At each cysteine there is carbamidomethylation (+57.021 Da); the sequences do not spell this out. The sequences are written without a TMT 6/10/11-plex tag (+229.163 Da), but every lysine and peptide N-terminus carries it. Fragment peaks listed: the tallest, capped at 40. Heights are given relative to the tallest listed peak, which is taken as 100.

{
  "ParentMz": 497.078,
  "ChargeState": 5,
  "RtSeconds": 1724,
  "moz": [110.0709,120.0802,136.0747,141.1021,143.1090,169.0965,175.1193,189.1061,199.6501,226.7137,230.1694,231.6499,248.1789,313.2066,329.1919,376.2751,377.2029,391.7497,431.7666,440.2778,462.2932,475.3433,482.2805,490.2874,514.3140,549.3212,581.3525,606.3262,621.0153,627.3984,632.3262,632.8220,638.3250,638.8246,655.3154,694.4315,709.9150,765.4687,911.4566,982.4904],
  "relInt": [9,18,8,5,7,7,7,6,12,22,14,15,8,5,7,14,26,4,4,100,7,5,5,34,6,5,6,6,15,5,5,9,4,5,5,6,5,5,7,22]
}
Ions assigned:
m/z 175.12: y1+
m/z 329.19: y3+
m/z 391.75: y7++
m/z 440.28: y8++
m/z 709.92: y13++
m/z 621.02: y17+++
m/z 377.20: b1+
m/z 490.29: b2+
m/z 638.33: b9++
m/z 581.35: y5-NH3+
m/z 694.43: y6-NH3+
m/z 765.47: y7-NH3+
m/z 431.77: y8-NH3++
m/z 462.29: a2+
m/z 141.10: internal PA-CO
m/z 169.10: internal PA
m/z 230.17: intact tag
m/z 638.82: b9++ isotope
Candidates, best first:
* M[Oxidation]IMATNRPDVLDPALLRPGR - 90%
Mods: oxidation on M1; Monoisotopic mass: 2480.3559 Da; Intensity explained: 56%; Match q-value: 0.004; Measured neutral mass: 2480.354 Da; Stretches of unproven order: A4-R7, P8-D9, V10-D12, A14-R17, P18-G19

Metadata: Sample species: Arabidopsis thaliana. Experimental condition: material: whole seedlings. Digestion of the proteins employed trypsin. Fragmentation by HCD; spectra measured on Q Exactive.